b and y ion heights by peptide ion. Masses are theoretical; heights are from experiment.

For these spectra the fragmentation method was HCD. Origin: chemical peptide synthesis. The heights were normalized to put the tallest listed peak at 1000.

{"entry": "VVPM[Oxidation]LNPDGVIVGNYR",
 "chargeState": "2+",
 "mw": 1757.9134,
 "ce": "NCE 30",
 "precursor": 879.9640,
 "ions": [[175.119, 60, "y1"], [199.144, 30, "b2"], [338.182, 20, "y2"], [452.225, 20, "y3"], [509.247, 150, "y4"], [545.288, 50, "y10²⁺"], [608.315, 110, "y5"], [721.399, 150, "y6"], [780.896, 340, "y14²⁺"], [820.468, 30, "y7"], [877.489, 380, "y8"], [992.516, 70, "y9"], [1089.569, 1000, "y10"], [1203.612, 280, "y11"], [1316.696, 210, "y12"], [1463.731, 10, "y13"], [1560.784, 10, "y14"]]}

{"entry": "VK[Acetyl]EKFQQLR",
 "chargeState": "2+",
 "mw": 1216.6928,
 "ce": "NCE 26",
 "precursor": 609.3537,
 "ions": [[175.119, 160, "y1"], [270.181, 630, "b2"], [288.203, 30, "y2"], [399.224, 220, "b3"], [410.245, 30, "y6²⁺"], [416.262, 40, "y3"], [465.756, 30, "b7²⁺"], [474.767, 100, "y7²⁺"], [527.319, 40, "b4"], [544.320, 180, "y4"], [559.819, 1000, "y8²⁺"], [674.387, 50, "b5"], [691.389, 400, "y5"], [802.446, 40, "b6"], [819.484, 380, "y6"], [930.504, 50, "b7"], [948.526, 910, "y7"], [1043.588, 40, "b8"]]}

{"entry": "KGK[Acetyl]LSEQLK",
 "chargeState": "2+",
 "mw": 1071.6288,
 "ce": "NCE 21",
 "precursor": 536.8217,
 "ions": [[147.113, 290, "y1"], [260.197, 170, "y2"], [356.229, 130, "b3"], [388.255, 80, "y3"], [407.227, 60, "b7²⁺"], [469.313, 120, "b4"], [604.330, 200, "y5"], [685.388, 130, "b6"], [717.414, 150, "y6"], [813.446, 320, "b7"], [926.531, 590, "b8"], [944.541, 1000, "y8"]]}

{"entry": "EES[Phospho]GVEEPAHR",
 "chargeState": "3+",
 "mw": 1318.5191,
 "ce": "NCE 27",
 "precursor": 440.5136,
 "ions": [[156.593, 20, "y2²⁺"], [175.119, 170, "y1"], [240.638, 720, "y4²⁺"], [259.092, 150, "b2"], [305.159, 30, "y5²⁺"], [312.178, 130, "y2"], [369.680, 340, "y6²⁺"], [383.215, 180, "y3"], [419.214, 170, "y7²⁺"], [447.725, 120, "y8²⁺"], [480.268, 1000, "y4"], [531.224, 50, "y9²⁺"], [582.181, 30, "b5"], [609.310, 160, "y5"], [711.223, 30, "b6"], [738.353, 170, "y6"]]}

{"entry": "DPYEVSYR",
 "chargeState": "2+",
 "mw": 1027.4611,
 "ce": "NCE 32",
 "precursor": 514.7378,
 "ions": [[175.119, 110, "y1"], [213.087, 290, "b2"], [338.182, 70, "y2"], [376.150, 130, "b3"], [425.214, 350, "y3"], [457.224, 220, "y7²⁺"], [505.193, 110, "b4"], [524.283, 780, "y4"], [653.325, 1000, "y5"], [816.389, 870, "y6"], [913.441, 30, "y7"]]}

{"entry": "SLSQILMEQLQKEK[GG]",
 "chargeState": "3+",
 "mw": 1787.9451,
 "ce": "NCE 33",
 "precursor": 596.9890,
 "ions": [[201.123, 1000, "b2"], [261.156, 370, "y1"], [288.155, 110, "b3"], [323.680, 10, "y4²⁺"], [380.222, 20, "y5²⁺"], [390.198, 160, "y2"], [416.214, 140, "b4"], [444.251, 20, "y6²⁺"], [508.772, 30, "y7²⁺"], [518.293, 690, "y3"], [529.298, 190, "b5"], [574.292, 120, "y8²⁺"], [630.834, 160, "y9²⁺"], [642.382, 90, "b6"], [646.352, 450, "y4"], [687.376, 90, "y10²⁺"], [759.436, 510, "y5"], [773.423, 50, "b7"], [794.922, 130, "y12²⁺"], [887.495, 220, "y6"], [902.465, 50, "b8"], [1016.537, 350, "y7"], [1030.524, 20, "b9"], [1147.578, 360, "y8"], [1260.662, 230, "y9"], [1373.746, 60, "y10"]]}

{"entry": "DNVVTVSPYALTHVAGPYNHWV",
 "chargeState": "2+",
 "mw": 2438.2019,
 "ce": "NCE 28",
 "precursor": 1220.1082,
 "ions": [[230.077, 425, "b2"], [329.146, 1000, "b3"], [428.214, 350, "b4"], [441.224, 175, "y3"], [529.262, 250, "b5"], [628.330, 200, "b6"], [697.354, 175, "y12²⁺"], [715.362, 225, "b7"], [784.409, 550, "b15²⁺"], [815.383, 175, "y6"], [862.931, 225, "y15²⁺"], [872.405, 325, "y7"], [906.447, 425, "y16²⁺"], [943.442, 375, "y8"], [955.981, 250, "y17²⁺"], [1006.505, 450, "y18²⁺"], [1056.039, 275, "y19²⁺"], [1068.529, 325, "b20²⁺"], [1161.569, 300, "b21²⁺"], [1162.595, 250, "y21²⁺"], [1179.569, 150, "y10"], [1280.617, 200, "y11"]]}

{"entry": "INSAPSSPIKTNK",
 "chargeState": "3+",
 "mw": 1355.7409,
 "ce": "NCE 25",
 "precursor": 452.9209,
 "ions": [[131.081, 20, "y2²⁺"], [147.113, 10, "y1"], [228.134, 170, "b2"], [315.166, 30, "b3"], [350.721, 30, "y6²⁺"], [362.203, 20, "y3"], [394.237, 20, "y7²⁺"], [437.753, 20, "y8²⁺"], [486.280, 1000, "y9²⁺"], [490.298, 20, "y4"], [521.798, 160, "y10²⁺"], [565.314, 440, "y11²⁺"], [622.336, 330, "y12²⁺"], [700.435, 50, "y6"], [787.467, 20, "y7"], [874.499, 30, "y8"], [971.552, 100, "y9"]]}

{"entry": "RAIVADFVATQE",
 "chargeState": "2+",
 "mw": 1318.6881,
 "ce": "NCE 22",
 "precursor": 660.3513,
 "ions": [[148.060, 50, "y1"], [276.119, 510, "y2"], [341.230, 70, "b3"], [377.167, 390, "y3"], [387.219, 110, "b7²⁺"], [436.753, 490, "b8²⁺"], [440.298, 80, "b4"], [448.204, 300, "y4"], [472.272, 470, "b9²⁺"], [511.335, 40, "b5"], [522.795, 370, "b10²⁺"], [547.272, 60, "y5"], [586.825, 70, "b11²⁺"], [626.362, 140, "b6"], [773.430, 270, "b7"], [872.499, 920, "b8"], [943.536, 1000, "b9"], [1044.584, 680, "b10"], [1172.642, 40, "b11"]]}

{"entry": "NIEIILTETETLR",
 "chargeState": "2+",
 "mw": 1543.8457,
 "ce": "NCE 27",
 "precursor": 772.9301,
 "ions": [[175.119, 60, "y1"], [228.134, 630, "b2"], [288.203, 50, "y2"], [357.177, 880, "b3"], [389.251, 80, "y3"], [470.261, 650, "b4"], [518.293, 70, "y4"], [583.345, 310, "b5"], [619.341, 190, "y5"], [696.429, 80, "b6"], [748.384, 370, "y6"], [849.431, 890, "y7"], [962.515, 1000, "y8"], [1075.599, 1000, "y9"], [1188.683, 460, "y10"], [1317.726, 650, "y11"]]}

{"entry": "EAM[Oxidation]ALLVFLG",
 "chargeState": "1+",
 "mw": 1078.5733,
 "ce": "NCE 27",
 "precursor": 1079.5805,
 "ions": [[336.192, 20, "y3"], [348.122, 100, "b3"], [419.159, 270, "b4"], [532.244, 710, "b5"], [548.344, 20, "y5"], [645.328, 1000, "b6"], [744.396, 780, "b7"], [891.464, 570, "b8"], [1004.549, 140, "b9"]]}